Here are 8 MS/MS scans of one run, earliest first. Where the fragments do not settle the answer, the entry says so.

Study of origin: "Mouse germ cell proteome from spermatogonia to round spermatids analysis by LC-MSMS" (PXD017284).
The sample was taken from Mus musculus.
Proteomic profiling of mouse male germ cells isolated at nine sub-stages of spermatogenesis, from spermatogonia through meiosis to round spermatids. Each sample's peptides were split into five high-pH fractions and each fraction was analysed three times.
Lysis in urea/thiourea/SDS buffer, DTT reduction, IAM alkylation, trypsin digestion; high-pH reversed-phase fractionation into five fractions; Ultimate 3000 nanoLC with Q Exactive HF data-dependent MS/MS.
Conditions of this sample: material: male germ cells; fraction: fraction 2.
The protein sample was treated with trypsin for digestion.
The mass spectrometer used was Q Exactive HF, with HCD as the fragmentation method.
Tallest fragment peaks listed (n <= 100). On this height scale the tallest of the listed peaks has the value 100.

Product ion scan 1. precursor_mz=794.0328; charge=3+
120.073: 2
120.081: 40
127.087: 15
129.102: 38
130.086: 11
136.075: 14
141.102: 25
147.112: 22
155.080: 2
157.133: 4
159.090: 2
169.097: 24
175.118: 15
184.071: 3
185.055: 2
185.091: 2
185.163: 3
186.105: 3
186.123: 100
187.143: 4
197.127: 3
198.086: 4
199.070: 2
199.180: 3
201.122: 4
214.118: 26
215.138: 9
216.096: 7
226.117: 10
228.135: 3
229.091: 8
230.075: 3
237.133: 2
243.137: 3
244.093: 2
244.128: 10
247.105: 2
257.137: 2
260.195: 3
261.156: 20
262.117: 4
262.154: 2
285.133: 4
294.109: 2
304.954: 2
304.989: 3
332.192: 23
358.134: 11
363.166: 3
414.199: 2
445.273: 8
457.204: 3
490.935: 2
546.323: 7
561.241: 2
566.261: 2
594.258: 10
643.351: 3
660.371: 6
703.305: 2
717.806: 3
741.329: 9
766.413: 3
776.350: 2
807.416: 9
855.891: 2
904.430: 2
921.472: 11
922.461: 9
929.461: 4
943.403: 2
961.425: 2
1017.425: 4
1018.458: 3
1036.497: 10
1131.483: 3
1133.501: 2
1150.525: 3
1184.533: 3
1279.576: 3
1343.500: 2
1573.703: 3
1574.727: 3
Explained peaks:
- Imm-F, 120.081
- y_1-H2O, 129.102
- y_1-NH3, 130.086
- y_1, 147.112
- a_2, 186.123
- internal TI-CO, 187.143
- internal TI-H2O, 197.127
- internal NT-H2O, 198.086
- b_2, 214.118
- internal TI, 215.138
- internal NT, 216.096
- internal NN, 229.091
- internal NN[+0.9840], 230.075
- internal VH, 237.133
- internal NE, 244.093
- y_2-NH3, 244.128
- internal HF-CO, 257.137
- y_2, 261.156
- internal NF, 262.117
- internal HF, 285.133
- y_3, 332.192
- internal NNE, 358.134
- internal FNT, 363.166
- y_4, 445.273
- internal VNNE, 457.204
- y_5, 546.323
- internal HFFE, 561.241
- y_6-NH3, 643.351
- y_6, 660.371
- y_7, 807.416
- y_14 2+, 855.891
- y_8-NH3, 904.430
- y_8, 921.472
- y_16-NH3 2+, 961.425
- y_17-NH3 2+, 1018.458
- y_9, 1036.497
- y_10-NH3, 1133.501
- y_10, 1150.525
- y_11, 1279.576
- y_13, 1573.703
Assignment: NVNNEVHFFENN[+0.9840]NFNTIANK (0.60); else NVNNEVHFFENNN[+0.9840]FNTIANK (0.30)
The fragments leave the site open.

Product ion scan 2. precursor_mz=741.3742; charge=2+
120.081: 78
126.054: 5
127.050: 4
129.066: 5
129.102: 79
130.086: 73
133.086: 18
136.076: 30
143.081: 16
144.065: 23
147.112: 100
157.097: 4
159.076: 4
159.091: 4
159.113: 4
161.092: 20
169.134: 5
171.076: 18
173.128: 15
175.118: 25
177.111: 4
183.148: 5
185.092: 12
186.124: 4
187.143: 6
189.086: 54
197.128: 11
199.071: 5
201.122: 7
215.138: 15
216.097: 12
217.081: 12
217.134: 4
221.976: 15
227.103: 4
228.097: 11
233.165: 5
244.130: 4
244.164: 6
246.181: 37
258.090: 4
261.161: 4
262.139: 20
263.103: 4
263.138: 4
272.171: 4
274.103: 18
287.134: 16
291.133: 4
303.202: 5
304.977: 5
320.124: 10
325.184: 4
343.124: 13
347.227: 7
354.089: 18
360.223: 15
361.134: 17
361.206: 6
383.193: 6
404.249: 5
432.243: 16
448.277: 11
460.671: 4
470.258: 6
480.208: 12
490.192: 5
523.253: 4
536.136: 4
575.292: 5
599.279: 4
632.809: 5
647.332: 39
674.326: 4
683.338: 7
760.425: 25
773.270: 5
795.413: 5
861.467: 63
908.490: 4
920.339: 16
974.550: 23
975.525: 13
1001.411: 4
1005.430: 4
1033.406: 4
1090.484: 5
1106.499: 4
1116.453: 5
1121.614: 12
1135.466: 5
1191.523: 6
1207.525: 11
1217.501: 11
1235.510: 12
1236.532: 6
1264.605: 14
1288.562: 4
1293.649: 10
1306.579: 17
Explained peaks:
- Imm-F, 120.081
- y_1-H2O, 129.102
- y_1-NH3, 130.086
- y_1, 147.112
- internal TG, 159.076
- a_2, 161.092
- b_2-H2O, 171.076
- internal LS-CO, 173.128
- internal LT-CO, 187.143
- b_2, 189.086
- internal LT-H2O, 197.128
- internal LS, 201.122
- internal LT, 215.138
- internal SQ, 216.097
- b_3-H2O, 228.097
- y_2-H2O, 244.130
- y_2, 262.139
- internal N[+0.9840]F, 263.103
- internal TGN[+0.9840], 274.103
- internal SQA, 287.134
- internal GN[+0.9840]F, 320.124
- b_4-H2O, 343.124
- b_4, 361.134
- y_3, 361.206
- y_4, 432.243
- b_5-H2O, 490.192
- y_6, 647.332
- y_8, 861.467
- y_9, 974.550
- y_10, 1121.614
Assignment: STGN[+0.9840]FLTLSQAVDK (0.99)
Matched intensity: 56%
Bond coverage: 9 of 13

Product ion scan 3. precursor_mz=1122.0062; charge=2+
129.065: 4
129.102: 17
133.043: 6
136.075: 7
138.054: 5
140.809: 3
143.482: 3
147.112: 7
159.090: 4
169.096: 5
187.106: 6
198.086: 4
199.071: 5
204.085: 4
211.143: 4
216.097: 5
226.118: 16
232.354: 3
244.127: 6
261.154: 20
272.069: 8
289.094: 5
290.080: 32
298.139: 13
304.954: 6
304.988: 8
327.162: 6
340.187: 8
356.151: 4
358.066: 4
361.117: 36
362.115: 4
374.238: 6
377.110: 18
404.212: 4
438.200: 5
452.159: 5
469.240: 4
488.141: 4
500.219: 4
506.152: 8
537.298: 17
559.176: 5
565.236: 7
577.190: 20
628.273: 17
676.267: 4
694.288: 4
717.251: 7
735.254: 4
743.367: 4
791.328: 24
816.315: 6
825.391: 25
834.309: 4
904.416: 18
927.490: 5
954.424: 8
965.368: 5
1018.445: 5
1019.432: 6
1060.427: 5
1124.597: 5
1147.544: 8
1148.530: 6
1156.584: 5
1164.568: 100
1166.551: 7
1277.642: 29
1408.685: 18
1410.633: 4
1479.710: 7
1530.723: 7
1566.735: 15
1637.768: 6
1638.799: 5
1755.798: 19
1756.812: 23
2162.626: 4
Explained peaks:
- y_1-H2O, 129.102
- Imm-C(cam), 133.043
- Imm-Y, 136.075
- y_1, 147.112
- b_2-H2O, 169.096
- b_2, 187.106
- y_2-NH3, 244.127
- y_2, 261.154
- b_3-H2O, 298.139
- internal PLE, 340.187
- internal C[+57.0215]EA, 361.117
- y_3, 374.238
- internal SEC[+57.0215], 377.110
- internal C[+57.0215]QY, 452.159
- internal SEC[+57.0215]E, 506.152
- y_4, 537.298
- internal C[+57.0215]QYL, 565.236
- internal PLEC[+57.0215]Q, 628.273
- b_6, 676.267
- internal PLEC[+57.0215]QY, 791.328
- b_8-H2O, 816.315
- y_6, 825.391
- b_8, 834.309
- y_7, 954.424
- b_9, 965.368
- y_17-H2O 2+, 1019.432
- b_10-H2O, 1060.427
- y_9-NH3, 1147.544
- y_9, 1164.568
- y_10, 1277.642
- y_11, 1408.685
- y_12, 1479.710
- y_13, 1566.735
- y_14, 1637.768
Assignment: VSEC[+57.0215]EASAMLPLEC[+57.0215]QYLNK at M+1 (0.99)
Matched intensity: 60%
Bond coverage: 13 of 18

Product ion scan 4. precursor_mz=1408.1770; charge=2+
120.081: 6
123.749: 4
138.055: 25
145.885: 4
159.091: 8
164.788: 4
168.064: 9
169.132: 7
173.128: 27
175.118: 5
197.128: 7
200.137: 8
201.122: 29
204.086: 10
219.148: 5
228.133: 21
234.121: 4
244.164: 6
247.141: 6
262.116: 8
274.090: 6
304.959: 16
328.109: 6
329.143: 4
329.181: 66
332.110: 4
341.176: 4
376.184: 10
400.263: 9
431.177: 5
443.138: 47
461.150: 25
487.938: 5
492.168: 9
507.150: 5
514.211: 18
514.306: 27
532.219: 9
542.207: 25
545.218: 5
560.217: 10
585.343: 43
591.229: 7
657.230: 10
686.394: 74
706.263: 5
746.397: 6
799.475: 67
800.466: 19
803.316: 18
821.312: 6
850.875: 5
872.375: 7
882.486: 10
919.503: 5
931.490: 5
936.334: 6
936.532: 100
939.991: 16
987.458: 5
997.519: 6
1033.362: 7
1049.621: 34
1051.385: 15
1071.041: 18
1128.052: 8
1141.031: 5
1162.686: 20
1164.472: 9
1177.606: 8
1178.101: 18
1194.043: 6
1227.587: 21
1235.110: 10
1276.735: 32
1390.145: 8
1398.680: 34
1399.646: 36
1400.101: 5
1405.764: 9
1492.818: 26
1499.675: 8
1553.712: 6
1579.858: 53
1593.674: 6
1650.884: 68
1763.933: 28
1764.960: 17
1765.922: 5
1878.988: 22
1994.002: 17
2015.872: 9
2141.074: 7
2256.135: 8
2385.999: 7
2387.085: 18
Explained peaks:
- Imm-F, 120.081
- internal NL-CO, 200.137
- internal NL, 228.133
- internal NF-CO, 234.121
- y_2, 244.164
- internal NF, 262.116
- b_3-H2O, 328.109
- internal DVN, 329.143
- internal TDD, 332.110
- y_3, 400.263
- internal TDDV, 431.177
- b_4-H2O, 443.138
- b_4, 461.150
- internal NFDD, 492.168
- y_4, 514.306
- a_5, 532.219
- b_5-H2O, 542.207
- b_5, 560.217
- y_5, 585.343
- b_6-NH3, 657.230
- y_6, 686.394
- y_7, 799.475
- b_7-H2O, 803.316
- b_7, 821.312
- y_16 2+, 882.486
- y_8-NH3, 919.503
- y_17-NH3 2+, 931.490
- b_8, 936.334
- y_8, 936.532
- y_17 2+, 939.991
- y_18 2+, 997.519
- b_9-H2O, 1033.362
- y_9, 1049.621
- b_9, 1051.385
- y_19 2+, 1071.041
- y_20 2+, 1128.052
- y_10, 1162.686
- b_10, 1164.472
- y_21 2+, 1177.606
- y_21 2+ isotope, 1178.101
- y_22 2+, 1235.110
- y_11, 1276.735
- prec-H2O 2+, 1398.680
- y_12, 1405.764
- y_13, 1492.818
- y_14, 1579.858
- y_15, 1650.884
- y_16, 1763.933
- y_17, 1878.988
- y_18, 1994.002
- b_18, 2015.872
- y_19, 2141.074
Assignment: ETDDVNFDDIASSENLLHLTANRPK at M+1 (0.99)
Matched intensity: 68%
Bond coverage: 21 of 24

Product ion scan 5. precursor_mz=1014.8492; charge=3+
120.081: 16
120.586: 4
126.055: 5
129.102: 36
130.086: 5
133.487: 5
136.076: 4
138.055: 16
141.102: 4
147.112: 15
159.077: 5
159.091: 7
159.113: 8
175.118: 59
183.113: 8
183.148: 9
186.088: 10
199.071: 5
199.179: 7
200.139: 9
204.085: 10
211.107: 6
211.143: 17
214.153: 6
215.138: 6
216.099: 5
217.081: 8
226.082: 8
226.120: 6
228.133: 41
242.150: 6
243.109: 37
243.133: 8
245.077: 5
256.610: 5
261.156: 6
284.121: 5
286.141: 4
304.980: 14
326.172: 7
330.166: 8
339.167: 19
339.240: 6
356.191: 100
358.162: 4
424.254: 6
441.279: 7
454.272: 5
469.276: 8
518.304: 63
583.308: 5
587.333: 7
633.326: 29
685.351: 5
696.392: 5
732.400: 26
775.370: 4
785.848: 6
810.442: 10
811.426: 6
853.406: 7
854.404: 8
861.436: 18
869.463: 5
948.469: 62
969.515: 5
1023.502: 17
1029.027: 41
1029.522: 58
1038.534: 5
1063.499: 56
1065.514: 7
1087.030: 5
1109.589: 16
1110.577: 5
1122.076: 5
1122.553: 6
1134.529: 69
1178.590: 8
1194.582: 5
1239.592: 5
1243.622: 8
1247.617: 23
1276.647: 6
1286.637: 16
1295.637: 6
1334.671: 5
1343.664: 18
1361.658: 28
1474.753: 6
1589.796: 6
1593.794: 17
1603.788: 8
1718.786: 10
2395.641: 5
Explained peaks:
- y_1, 175.118
- internal PL-CO, 183.148
- internal SE-H2O, 199.071
- a_2, 200.139
- b_2-NH3, 211.107
- internal PL, 211.143
- internal QL-CO, 214.153
- internal EL-CO, 215.138
- internal SQ, 216.099
- internal SE, 217.081
- b_2, 228.133
- internal QL, 242.150
- internal NQ, 243.109
- internal EL, 243.133
- internal DE, 245.077
- internal ADP, 284.121
- internal DPL, 326.172
- internal LSE, 330.166
- b_3-NH3, 339.167
- internal PLK, 339.240
- b_3, 356.191
- internal DEL, 358.162
- a_4, 441.279
- b_4, 469.276
- y_4, 518.304
- internal PLKDE, 583.308
- y_5, 633.326
- b_6, 685.351
- internal PLKDEL, 696.392
- y_6, 732.400
- y_7, 861.436
- b_8, 869.463
- y_8, 948.469
- y_18 2+, 1029.027
- y_18 2+ isotope, 1029.522
- b_19-NH3 2+, 1038.534
- y_9, 1063.499
- y_10, 1134.529
- y_21 2+, 1178.590
- y_11, 1247.617
- y_23 2+, 1286.637
- y_24-NH3 2+, 1334.671
- y_12-H2O, 1343.664
- y_12, 1361.658
- y_13, 1474.753
- y_14, 1603.788
- y_15, 1718.786
Assignment: INQLSELADPLKDELNLADSEVDSQKR at M+2 (0.99)
Matched intensity: 71%
Bond coverage: 19 of 26

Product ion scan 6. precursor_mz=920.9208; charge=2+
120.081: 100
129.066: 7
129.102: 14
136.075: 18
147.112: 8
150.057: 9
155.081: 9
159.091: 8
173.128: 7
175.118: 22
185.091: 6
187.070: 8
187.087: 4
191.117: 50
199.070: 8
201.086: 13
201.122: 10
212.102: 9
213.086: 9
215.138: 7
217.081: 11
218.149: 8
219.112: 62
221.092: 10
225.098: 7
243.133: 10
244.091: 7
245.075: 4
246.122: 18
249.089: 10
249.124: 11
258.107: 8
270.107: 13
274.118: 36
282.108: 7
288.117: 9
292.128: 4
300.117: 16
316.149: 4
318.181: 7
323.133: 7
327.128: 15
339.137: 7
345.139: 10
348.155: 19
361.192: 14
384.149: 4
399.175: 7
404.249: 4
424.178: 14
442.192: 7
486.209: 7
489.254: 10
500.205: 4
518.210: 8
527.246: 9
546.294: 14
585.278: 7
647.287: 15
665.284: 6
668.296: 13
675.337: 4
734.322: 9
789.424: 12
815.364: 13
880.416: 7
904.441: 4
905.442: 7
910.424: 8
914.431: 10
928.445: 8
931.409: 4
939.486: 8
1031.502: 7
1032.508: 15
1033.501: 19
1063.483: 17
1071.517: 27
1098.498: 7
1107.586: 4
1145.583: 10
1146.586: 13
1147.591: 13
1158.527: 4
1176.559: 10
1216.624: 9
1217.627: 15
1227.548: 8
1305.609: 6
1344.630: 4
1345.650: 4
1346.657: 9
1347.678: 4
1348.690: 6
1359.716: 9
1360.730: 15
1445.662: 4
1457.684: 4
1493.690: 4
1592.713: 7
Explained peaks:
- Imm-F, 120.081
- y_1, 150.057
- a_2, 191.117
- b_2, 219.112
- y_2, 249.124
- internal AES-H2O, 270.107
- internal AES, 288.117
- internal SHN, 339.137
- b_3, 348.155
- internal HNF, 399.175
- internal SHNF, 486.209
- y_5, 647.287
- b_6, 665.284
- y_6, 734.322
- y_9, 1063.483
- y_10, 1176.559
- y_11, 1305.609
- b_13, 1445.662
- y_13, 1493.690
- b_14, 1592.713
Assignment: FAESTEISELSHNFVM (0.99)
Matched intensity: 33%
Bond coverage: 10 of 15
Specificity: one end was not made by the enzyme

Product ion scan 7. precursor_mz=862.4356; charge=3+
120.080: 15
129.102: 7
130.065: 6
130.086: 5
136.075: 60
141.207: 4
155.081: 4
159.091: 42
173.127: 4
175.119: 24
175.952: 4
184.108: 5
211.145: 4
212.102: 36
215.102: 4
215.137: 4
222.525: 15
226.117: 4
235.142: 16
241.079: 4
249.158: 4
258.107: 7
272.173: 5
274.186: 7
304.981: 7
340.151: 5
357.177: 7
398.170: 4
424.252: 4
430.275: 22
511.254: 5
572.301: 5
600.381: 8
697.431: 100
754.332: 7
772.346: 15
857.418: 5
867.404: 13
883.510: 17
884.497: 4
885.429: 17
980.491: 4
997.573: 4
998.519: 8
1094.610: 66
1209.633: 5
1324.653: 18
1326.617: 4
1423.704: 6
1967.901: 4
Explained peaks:
- Imm-Y, 136.075
- internal PG, 155.081
- Imm-W, 159.091
- y_1, 175.119
- internal PN-CO, 184.108
- internal PN, 212.102
- internal VD, 215.102
- b_2-NH3, 241.079
- b_2, 258.107
- y_2, 274.186
- b_3-NH3, 340.151
- b_3, 357.177
- internal PGIGV, 424.252
- y_4, 430.275
- y_6, 600.381
- y_7, 697.431
- b_8-H2O, 754.332
- b_8, 772.346
- y_8, 883.510
- b_9, 885.429
- b_10-H2O, 980.491
- b_10, 998.519
- y_10, 1094.610
- y_11, 1209.633
- y_12, 1324.653
- b_18-NH3, 1967.901
Assignment: QEVEGTAGLLYVDDPNWPGIGVVR at M+1 (0.99)
Matched intensity: 76%
Bond coverage: 14 of 23

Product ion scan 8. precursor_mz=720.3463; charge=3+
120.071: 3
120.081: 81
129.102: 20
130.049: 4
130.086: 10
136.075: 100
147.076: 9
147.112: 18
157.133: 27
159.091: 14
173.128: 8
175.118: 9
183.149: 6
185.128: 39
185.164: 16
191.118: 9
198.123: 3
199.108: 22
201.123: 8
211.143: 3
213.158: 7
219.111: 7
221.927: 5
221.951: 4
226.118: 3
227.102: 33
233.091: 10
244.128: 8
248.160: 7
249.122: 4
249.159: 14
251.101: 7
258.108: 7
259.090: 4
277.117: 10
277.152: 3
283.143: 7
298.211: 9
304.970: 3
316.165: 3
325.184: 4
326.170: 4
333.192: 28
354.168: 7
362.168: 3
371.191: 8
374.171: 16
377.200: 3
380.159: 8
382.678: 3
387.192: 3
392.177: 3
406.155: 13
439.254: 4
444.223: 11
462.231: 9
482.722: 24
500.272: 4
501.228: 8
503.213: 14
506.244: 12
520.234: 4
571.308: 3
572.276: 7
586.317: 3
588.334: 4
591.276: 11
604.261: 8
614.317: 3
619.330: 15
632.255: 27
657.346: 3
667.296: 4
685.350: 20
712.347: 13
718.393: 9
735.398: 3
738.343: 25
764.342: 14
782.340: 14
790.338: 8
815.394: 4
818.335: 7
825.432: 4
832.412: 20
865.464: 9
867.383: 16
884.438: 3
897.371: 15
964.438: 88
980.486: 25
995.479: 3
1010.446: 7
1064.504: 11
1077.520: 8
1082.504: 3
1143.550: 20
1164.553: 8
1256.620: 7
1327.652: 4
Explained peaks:
- Imm-F, 120.081
- y_1-H2O, 129.102
- y_1-NH3, 130.086
- Imm-Y, 136.075
- y_1, 147.112
- internal IA-CO, 157.133
- Imm-W, 159.091
- internal SL-CO, 173.128
- internal LP-CO, 183.149
- internal IA, 185.128
- internal AF-CO, 191.118
- internal SL, 201.123
- internal LP, 211.143
- internal AF, 219.111
- b_2-H2O, 226.118
- b_2-NH3, 227.102
- internal YS-H2O, 233.091
- b_2, 244.128
- internal EF-CO, 249.122
- internal YS, 251.101
- internal QE, 258.108
- internal EE, 259.090
- internal EF, 277.117
- y_2-NH3, 316.165
- y_2, 333.192
- internal QEI, 371.191
- internal PEF, 374.171
- y_3-H2O, 444.223
- y_3, 462.231
- y_7 2+, 482.722
- b_4, 501.228
- internal PEFE, 503.213
- a_5, 586.317
- y_4, 591.276
- b_5, 614.317
- internal PEFEE, 632.255
- b_6, 685.350
- y_5, 738.343
- b_7-NH3, 815.394
- internal PEFEEW, 818.335
- b_7, 832.412
- y_6, 867.383
- y_7, 964.438
- b_8, 995.479
- b_9-H2O, 1064.504
- y_8, 1077.520
- b_9, 1082.504
- y_9, 1164.553
Assignment: N[+0.9840]KQEIAFYSLPEFEEWK (0.95)
Matched intensity: 67%
Bond coverage: 14 of 16